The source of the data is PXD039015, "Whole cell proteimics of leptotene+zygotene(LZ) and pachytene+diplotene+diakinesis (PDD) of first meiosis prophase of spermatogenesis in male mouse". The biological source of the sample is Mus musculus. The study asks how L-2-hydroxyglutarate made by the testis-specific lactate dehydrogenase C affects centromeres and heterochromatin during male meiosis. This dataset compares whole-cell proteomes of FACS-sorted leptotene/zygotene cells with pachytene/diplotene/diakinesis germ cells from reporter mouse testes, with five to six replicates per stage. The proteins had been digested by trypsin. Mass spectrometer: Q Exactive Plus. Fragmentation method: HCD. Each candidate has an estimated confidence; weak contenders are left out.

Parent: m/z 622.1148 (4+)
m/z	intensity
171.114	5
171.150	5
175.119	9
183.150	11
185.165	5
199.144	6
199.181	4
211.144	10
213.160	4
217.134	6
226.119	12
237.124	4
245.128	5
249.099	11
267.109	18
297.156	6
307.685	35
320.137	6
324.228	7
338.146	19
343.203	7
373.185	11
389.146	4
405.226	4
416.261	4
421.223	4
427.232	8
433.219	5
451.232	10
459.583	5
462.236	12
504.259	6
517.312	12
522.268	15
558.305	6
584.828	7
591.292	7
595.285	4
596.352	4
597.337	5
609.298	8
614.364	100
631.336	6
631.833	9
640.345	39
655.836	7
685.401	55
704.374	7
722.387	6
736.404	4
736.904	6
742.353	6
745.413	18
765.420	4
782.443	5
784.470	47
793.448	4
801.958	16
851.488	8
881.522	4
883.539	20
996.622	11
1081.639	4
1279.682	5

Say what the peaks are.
{"y_1": 175.119, "y_3": 416.261, "y_4": 517.312, "y_5": 614.364, "y_5^2": 307.685, "y_6": 685.401, "y_6^2": 343.203, "y_7": 784.470, "y_8": 883.539, "y_9": 996.622, "b_2": 267.109, "b_3": 338.146, "b_4": 451.232, "b_4^2": 226.119, "b_5": 522.268, "b_6": 609.298, "b_7": 722.387, "b_12": 1279.682, "b_12^2": 640.345, "b_12^3": 427.232, "b_13^3": 459.583, "b_14^2": 745.413, "b_15^2": 801.958, "b_16^2": 851.488, "y_5-H2O": 596.352, "y_5-NH3": 597.337, "b_2-H2O": 249.099, "b_3-H2O": 320.137, "b_4-H2O": 433.219, "b_5-H2O": 504.259, "b_6-H2O": 591.292, "b_7-H2O": 704.374, "b_12-H2O^2": 631.336, "b_12-NH3^2": 631.833, "b_14-H2O^2": 736.404, "b_14-NH3^2": 736.904, "b_15-NH3^2": 793.448, "int LG": 171.114, "int VV-CO": 171.150, "int PL-CO": 183.150, "int LV-CO": 185.165, "int VV": 199.144, "int PL": 211.144, "int LV": 213.160, "int PF-CO": 217.134, "int PF": 245.128, "int PLL": 324.228, "int PFQ": 373.185}

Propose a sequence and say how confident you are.
EHALASLGKPFQPLLVVAPTQLR (0.99)